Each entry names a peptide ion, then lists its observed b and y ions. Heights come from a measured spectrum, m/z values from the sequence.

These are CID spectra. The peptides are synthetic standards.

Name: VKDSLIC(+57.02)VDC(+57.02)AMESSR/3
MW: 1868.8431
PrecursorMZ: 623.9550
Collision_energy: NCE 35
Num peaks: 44
175.10 6 y(3)^2
175.12 6 y(1)
228.17 27 b(2)
262.15 44 y(2)
272.16 16 b(5)^2
305.14 25 y(5)^2
328.70 13 b(6)^2
340.66 25 y(6)^2
343.20 24 b(3)
349.18 179 y(3)
408.72 26 b(7)^2
420.67 118 y(7)^2
430.23 33 b(4)
458.25 50 b(8)^2
478.18 485 y(8)^2
478.23 485 y(4)
515.77 214 b(9)^2
527.72 133 y(9)^2
543.31 133 b(5)
595.78 325 b(10)^2
607.73 999 y(10)^2
609.27 594 y(5)
631.30 30 b(11)^2
656.40 491 b(6)
664.28 214 y(11)^2
680.30 245 y(6)
696.82 81 b(12)^2
720.82 31 y(12)^2
761.34 65 b(13)^2
764.33 19 y(13)^2
804.86 41 b(14)^2
816.43 145 b(7)
821.85 70 y(14)^2
840.33 204 y(7)
848.37 45 b(15)^2
885.89 17 y(15)^2
915.50 67 b(8)
955.36 256 y(8)
1030.52 74 b(9)
1054.43 96 y(9)
1190.55 13 b(10)
1214.46 18 y(10)
1261.59 25 b(11)
1327.54 2 y(11)

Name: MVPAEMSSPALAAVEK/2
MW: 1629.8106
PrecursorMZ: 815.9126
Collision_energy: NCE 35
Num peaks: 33
231.12 2 b(2)
276.16 3 y(2)
328.17 7 b(3)
375.22 16 y(3)
443.26 3 y(9)^2
446.26 14 y(4)
486.77 14 y(10)^2
517.30 13 y(5)
528.25 18 b(5)
552.29 3 y(11)^2
616.81 9 y(12)^2
630.38 7 y(6)
652.33 10 y(13)^2
659.29 38 b(6)
700.86 999 y(14)^2
701.42 999 y(7)
746.32 25 b(7)
750.39 24 y(15)^2
798.47 145 y(8)
833.35 20 b(8)
885.50 54 y(9)
930.41 1 b(9)
972.54 45 y(10)
1001.44 1 b(10)
1103.58 44 y(11)
1114.53 13 b(11)
1185.56 4 b(12)
1232.62 27 y(12)
1256.60 3 b(13)
1303.66 8 y(13)
1355.67 4 b(14)
1400.71 30 y(14)
1484.71 14 b(15)

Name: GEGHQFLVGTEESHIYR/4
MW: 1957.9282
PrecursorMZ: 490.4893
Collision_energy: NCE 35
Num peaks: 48
175.12 1 y(1)
187.07 30 b(2)
196.78 1 y(4)^3
226.14 1 y(3)^2
244.09 1 b(3)
255.11 2 b(5)^2
268.80 1 y(6)^3
294.67 1 y(4)^2
328.64 18 b(6)^2
338.18 29 y(2)
345.50 14 y(8)^3
364.51 32 y(9)^3
381.15 9 b(4)
385.19 242 b(7)^2
397.53 164 y(10)^3
402.70 7 y(6)^2
434.72 472 b(8)^2
435.23 472 y(11)^3
451.27 5 y(3)
463.23 54 b(9)^2
467.22 46 y(7)^2
484.25 10 y(12)^3
509.21 16 b(5)
513.75 5 b(10)^2
517.75 122 y(8)^2
526.94 3 y(13)^3
546.26 999 y(9)^2
572.62 3 y(14)^3
578.28 12 b(11)^2
588.33 16 y(4)
591.63 330 y(15)^3
595.79 704 y(10)^2
634.64 8 y(16)^3
642.80 40 b(12)^2
652.34 34 y(11)^2
656.28 23 b(6)
675.36 4 y(5)
686.31 10 b(13)^2
769.36 126 b(7)
789.90 1 y(13)^2
804.40 2 y(6)
811.38 1 b(15)^2
868.43 17 b(8)
886.94 1 y(15)^2
925.45 3 b(9)
933.44 1 y(7)
1026.50 1 b(10)
1091.51 1 y(9)

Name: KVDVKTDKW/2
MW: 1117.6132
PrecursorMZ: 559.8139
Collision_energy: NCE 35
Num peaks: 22
205.10 54 y(1)
228.17 37 b(2)
275.14 1 y(4)^2
333.19 156 y(2)
339.18 3 y(5)^2
343.20 152 b(3)
388.72 33 y(6)^2
393.72 11 b(7)^2
442.27 74 b(4)
446.23 34 y(7)^2
448.22 32 y(3)
457.77 999 b(8)^2
495.77 131 y(8)^2
549.27 78 y(4)
570.36 60 b(5)
671.41 15 b(6)
677.36 128 y(5)
776.43 216 y(6)
786.44 367 b(7)
891.46 321 y(7)
914.53 135 b(8)
990.53 234 y(8)